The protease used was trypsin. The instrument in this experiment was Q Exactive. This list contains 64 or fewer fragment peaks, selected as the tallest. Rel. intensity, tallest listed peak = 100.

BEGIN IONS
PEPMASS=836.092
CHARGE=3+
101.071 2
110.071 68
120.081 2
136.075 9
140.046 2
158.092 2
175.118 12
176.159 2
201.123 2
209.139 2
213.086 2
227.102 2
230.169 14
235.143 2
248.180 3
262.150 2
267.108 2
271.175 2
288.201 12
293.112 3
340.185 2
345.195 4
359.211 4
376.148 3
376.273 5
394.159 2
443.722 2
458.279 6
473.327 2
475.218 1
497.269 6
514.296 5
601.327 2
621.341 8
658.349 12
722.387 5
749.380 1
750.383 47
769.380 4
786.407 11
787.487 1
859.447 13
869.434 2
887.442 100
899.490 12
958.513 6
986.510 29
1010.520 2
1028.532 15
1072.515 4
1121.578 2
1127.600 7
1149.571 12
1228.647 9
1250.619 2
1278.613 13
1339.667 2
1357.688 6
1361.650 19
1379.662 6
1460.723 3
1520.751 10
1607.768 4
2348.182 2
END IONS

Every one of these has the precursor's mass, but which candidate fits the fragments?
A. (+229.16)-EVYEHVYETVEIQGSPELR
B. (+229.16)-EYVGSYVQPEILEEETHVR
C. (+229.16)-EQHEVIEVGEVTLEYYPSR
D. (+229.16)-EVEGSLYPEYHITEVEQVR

(+229.16)-EVYEHVYETVEIQGSPELR, labeled A. Matches (b and y ions) = 22 for A, 3 for B, 4 for C and 4 for D.

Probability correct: 0.99
Fragment matches: b5 at 887.44; H immonium at 110.07; b4 at 750.38; b6 at 986.51; b9-H2O at 1361.65; y9 at 1028.53; whole tag at 230.17; a5 at 859.45; b8 at 1278.61; y1 at 175.12; y8 at 899.49; y2 at 288.20; b7 at 1149.57; y6 at 658.35; y7 at 786.41; y13 at 1520.75; y11 at 1228.65; Y immonium at 136.08; b3 at 621.34; y10 at 1127.60; a6 at 958.51; y12 at 1357.69; b2 at 458.28; b9 at 1379.66; y4-NH3 at 497.27; a4 at 722.39; y4 at 514.30; b11 at 1607.77; b1 at 359.21; y7-NH3 at 769.38; b10-H2O at 1460.72; int YE at 293.11; int YET-H2O at 376.15; y5 at 601.33; int PE at 227.10; b5-H2O at 869.43; a8 at 1250.62; int YET at 394.16; y1-NH3 at 158.09; int EH at 267.11; y2-NH3 at 271.18; int TV at 201.12; Q immonium at 101.07; y9-H2O at 1010.52; a7 at 1121.58; int PEL at 340.19; y12-H2O at 1339.67